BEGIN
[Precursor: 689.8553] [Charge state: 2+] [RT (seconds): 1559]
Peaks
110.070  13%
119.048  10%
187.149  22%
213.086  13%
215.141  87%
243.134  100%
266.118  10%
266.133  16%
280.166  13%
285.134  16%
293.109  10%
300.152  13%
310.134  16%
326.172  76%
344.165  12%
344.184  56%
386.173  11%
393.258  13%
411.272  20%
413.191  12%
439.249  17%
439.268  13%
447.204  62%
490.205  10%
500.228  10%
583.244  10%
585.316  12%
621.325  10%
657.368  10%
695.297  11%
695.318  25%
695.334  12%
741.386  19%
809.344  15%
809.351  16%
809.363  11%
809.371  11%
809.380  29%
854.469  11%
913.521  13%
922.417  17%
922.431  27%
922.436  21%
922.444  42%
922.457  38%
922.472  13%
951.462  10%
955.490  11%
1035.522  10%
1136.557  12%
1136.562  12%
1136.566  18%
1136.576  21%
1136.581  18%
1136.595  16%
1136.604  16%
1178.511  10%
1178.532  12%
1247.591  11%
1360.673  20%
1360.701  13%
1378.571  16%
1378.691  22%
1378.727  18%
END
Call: IETIINTFHQY
Confidence in the match: 99%
Mods: none | Formula: C64H95N15O19 | Matched intensity: 46% | Bonds covered: 7 of 10 | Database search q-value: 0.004 | Organism: Homo sapiens
Fragment matches:
* 110.070 = imm H
* 215.141 = a2+
* 243.134 = b2+
* 285.134 = FH internal
* 293.109 = y2-NH3+
* 310.134 = y2+
* 326.172 = b3-H2O+
* 344.184 = b3+
* 413.191 = FHQ internal
* 439.249 = b4-H2O+
* 447.204 = y3+
* 500.228 = NTFH internal
* 695.318 = y5+
* 809.363 = y6+
* 922.444 = y7+
* 1035.522 = y8+
* 1136.576 = y9+
* 1247.591 = y10-H2O+

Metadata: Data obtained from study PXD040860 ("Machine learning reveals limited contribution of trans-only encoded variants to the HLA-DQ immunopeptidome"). The analysed material came from Homo sapiens. Sample conditions: run type: fraction series; strain: IHW09084; material: HLA-homozygous B lymphoblastoid cells; medium: RPMI with 15% fetal bovine serum and sodium pyruvate; extract: HLA-DQ-bound peptides (SPVL3 antibody affinity eluate); fraction: RP-HPLC fraction 16. No digest: the peptides were measured without adding a protease. The spectra were recorded on TripleTOF 5600.